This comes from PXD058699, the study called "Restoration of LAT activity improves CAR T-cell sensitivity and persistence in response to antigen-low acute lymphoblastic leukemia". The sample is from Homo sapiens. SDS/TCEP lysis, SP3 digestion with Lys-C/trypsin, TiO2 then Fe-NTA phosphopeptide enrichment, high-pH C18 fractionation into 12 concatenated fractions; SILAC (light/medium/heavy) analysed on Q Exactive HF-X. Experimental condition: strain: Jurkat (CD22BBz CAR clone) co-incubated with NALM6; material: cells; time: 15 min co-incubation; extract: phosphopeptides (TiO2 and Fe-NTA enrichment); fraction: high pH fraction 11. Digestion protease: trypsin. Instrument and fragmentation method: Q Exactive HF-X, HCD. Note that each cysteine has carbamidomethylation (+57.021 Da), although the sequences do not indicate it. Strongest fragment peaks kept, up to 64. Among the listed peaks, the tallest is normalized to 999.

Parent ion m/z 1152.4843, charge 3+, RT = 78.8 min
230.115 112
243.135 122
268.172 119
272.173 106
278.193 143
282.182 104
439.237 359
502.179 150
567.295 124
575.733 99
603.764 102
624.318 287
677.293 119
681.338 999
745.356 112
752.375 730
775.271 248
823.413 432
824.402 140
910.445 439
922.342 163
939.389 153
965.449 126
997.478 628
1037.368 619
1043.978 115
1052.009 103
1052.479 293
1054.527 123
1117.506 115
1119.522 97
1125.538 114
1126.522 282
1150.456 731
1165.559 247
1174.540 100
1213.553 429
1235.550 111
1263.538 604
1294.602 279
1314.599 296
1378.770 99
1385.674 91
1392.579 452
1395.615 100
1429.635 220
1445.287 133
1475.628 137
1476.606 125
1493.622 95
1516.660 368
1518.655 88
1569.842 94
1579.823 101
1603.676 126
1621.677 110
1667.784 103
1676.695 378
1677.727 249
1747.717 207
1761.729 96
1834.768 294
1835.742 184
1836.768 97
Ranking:
1. R[Label:13C(6)]GS[Phospho]DASDFDLLETQSACSDTSESSAAGGQGNSR[Label:13C(6)], 0.80
2. R[Label:13C(6)]GSDAS[Phospho]DFDLLETQSACSDTSESSAAGGQGNSR[Label:13C(6)], 0.20
Taxon: Homo sapiens
Neutral mass: 3454.431 Da
Fragment ions under the best match:
ion	m/z
internal TQ	230.115
internal LE	243.135
y2	268.172
y4	439.237
b4	502.179
y5	567.295
b10^2	575.733
y6	624.318
b7-H3PO4	677.293
y7	681.338
y8	752.375
b7	775.271
y9	823.413
y10	910.445
b8	922.342
b9-H3PO4	939.389
y11	997.478
b9	1037.368
b10-H3PO4	1052.479
y12	1126.522
b10	1150.456
b11-H3PO4	1165.559
y13	1213.553
a11	1235.550
b11	1263.538
b12-H3PO4	1294.602
y14	1314.599
b12	1392.579
y15	1429.635
b13-H2O	1475.628
b13-NH3	1476.606
b13	1493.622
y16	1516.660
b14-H2O	1603.676
b14	1621.677
y17	1676.695
y18	1747.717
y19	1834.768